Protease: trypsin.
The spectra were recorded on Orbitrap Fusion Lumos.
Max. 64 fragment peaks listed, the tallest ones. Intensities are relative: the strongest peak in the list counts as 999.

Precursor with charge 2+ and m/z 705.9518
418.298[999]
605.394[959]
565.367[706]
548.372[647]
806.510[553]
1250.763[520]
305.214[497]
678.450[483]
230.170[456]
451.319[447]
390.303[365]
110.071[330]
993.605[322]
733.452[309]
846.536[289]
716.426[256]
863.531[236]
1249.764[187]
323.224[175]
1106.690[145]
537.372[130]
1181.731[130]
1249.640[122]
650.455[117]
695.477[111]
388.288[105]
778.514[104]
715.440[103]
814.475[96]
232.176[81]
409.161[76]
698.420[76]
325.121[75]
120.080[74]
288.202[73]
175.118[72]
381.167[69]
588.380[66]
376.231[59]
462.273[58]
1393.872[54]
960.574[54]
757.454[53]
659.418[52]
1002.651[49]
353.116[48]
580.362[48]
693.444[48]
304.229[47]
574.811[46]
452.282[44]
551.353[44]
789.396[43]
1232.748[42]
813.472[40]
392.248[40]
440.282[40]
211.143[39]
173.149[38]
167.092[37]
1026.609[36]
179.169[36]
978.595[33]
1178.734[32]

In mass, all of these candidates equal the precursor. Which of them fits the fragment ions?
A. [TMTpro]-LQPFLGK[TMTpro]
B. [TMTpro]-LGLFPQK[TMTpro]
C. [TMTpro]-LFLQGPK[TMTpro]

Select C ([TMTpro]-LFLQGPK[TMTpro]).

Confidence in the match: near certain, 99%
Fragment assignments: {"y1": 451.32, "y2": 548.37, "y3": 605.39, "y4": 733.45, "y5": 846.54, "y6": 993.61, "b1": 418.30, "b2": 565.37, "b3": 678.45, "b4": 806.51, "b5": 863.53, "b6": 960.57, "y4-H2O": 715.44, "y4-NH3": 716.43, "a1": 390.30, "a2": 537.37, "a3": 650.46, "a4": 778.51, "imm(F)": 120.08, "tag ion": 305.21}